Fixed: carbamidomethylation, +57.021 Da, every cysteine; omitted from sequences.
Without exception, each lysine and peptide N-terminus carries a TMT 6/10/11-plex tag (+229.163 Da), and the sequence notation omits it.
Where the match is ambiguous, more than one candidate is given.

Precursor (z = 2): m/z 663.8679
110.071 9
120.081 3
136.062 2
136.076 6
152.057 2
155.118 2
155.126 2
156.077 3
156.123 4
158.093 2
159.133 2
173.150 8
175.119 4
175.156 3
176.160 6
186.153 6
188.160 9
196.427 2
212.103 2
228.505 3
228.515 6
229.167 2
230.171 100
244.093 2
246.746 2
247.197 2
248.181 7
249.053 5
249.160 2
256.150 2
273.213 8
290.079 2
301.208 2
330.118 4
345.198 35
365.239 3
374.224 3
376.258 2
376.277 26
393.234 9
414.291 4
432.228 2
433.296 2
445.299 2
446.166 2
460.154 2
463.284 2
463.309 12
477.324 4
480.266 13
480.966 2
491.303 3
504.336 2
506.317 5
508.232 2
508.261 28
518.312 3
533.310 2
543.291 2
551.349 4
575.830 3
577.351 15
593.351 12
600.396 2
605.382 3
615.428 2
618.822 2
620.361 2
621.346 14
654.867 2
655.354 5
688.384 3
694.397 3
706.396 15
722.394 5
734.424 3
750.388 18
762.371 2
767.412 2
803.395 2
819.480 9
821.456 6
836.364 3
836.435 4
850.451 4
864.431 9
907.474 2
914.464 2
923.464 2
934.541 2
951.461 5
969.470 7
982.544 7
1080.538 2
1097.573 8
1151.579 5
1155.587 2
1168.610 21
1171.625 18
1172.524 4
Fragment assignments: 136.08 -> imm Y, 230.17 -> whole tag, 345.20 -> b1+, 376.28 -> y1+, 445.30 -> y2-H2O+, 463.31 -> y2+, 480.27 -> a2+, 508.26 -> b2+, 577.35 -> y3+, 593.35 -> a3+, 621.35 -> b3+, 654.87 -> parent-H2O++, 655.35 -> parent-NH3++, 688.38 -> y4-H2O+, 706.40 -> y4+, 722.39 -> a4+, 750.39 -> b4+, 819.48 -> y5+, 836.44 -> a5+, 864.43 -> b5+, 923.46 -> a6+, 951.46 -> b6+, 982.54 -> y6+
Best match: DYIENSK
Posterior probability: 99%
Monoisotopic mass: 1325.7233 Da; Matched intensity: 55%; Protein's organism: Saccharomyces cerevisiae; Neutral mass: 1325.721 Da; Cleavage: one end was not made by the enzyme; Residues the ladder does not order: none

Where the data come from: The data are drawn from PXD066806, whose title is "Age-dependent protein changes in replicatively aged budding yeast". The analysed material came from Saccharomyces cerevisiae. Experimental condition: strain: BY4743 (diploid); material: isolated nuclei. For digestion, trypsin was used. MS/MS acquired on Q Exactive.